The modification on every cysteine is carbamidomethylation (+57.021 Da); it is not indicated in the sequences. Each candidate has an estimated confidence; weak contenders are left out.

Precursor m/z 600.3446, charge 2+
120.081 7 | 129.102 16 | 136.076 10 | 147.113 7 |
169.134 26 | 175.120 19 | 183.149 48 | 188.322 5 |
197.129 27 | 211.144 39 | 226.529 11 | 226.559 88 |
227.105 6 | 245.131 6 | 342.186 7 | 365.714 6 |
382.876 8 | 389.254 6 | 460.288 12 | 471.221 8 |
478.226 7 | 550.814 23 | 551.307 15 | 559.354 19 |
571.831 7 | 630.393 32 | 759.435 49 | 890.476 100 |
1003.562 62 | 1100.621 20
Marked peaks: a2 (169.134); y1 (175.120); int. PL-28 (183.149); b2 (197.129); int. PL (211.144); int. LM (245.131); int. PLM (342.186); y3 (389.254); y4 (460.288); y10^2+ (550.814); y5 (559.354); y6 (630.393); y7 (759.435); y8 (890.476); y9 (1003.562); y10 (1100.621)
Leading candidate: VPLMEAVALTR, near certain, 99%
Modified residues: none
Chemical formula: C53H94N14O15S
Theoretical neutral mass: 1198.6744 Da
Precursor error: +0.2 ppm
Explained intensity: 71%
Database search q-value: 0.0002

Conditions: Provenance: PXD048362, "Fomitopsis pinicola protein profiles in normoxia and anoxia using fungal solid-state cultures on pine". The sample was sourced from Fomitopsis pinicola. Proteins were cut into peptides with trypsin. Measured on Orbitrap Exploris 480.